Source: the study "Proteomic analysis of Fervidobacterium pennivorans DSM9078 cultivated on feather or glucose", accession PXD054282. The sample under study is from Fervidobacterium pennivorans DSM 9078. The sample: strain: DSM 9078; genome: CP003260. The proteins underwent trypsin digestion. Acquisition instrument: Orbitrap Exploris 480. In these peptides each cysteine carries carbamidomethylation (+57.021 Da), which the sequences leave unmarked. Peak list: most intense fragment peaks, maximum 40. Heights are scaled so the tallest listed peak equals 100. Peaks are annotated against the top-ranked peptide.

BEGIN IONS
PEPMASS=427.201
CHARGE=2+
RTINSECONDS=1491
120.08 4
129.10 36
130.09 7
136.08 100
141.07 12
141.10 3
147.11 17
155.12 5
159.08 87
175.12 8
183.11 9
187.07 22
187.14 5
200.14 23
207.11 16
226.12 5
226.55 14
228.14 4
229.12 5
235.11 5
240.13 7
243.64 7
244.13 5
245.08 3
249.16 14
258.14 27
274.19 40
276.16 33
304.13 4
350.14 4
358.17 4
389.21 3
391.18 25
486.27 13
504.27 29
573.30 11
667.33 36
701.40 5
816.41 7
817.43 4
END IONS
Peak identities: 147.11 is y1 +K | 276.16 is y2 +E | 391.18 is y3 +D | 504.27 is y4 +L | 667.33 is y5 +Y | 187.07 is b2 +DA | 350.14 is b3 +Y | 129.10 is y1-H2O | 130.09 is y1-NH3 | 258.14 is y2-H2O | 159.08 is a2 | 207.11 is internal-AY-CO | 229.12 is internal-LD | 235.11 is internal-AY | 245.08 is internal-DE | 136.08 is imm Y
Possible identities:
- DAYLDEK [0.99]
Elemental formula: C37H56N8O15
Calculated mass: 852.3865 Da
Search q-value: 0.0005
Protein: CRISPR system Cms endoribonuclease Csm3 (Ferpe_1552, H9UDM6)
Location: 111-117
Taxon: Fervidobacterium pennivorans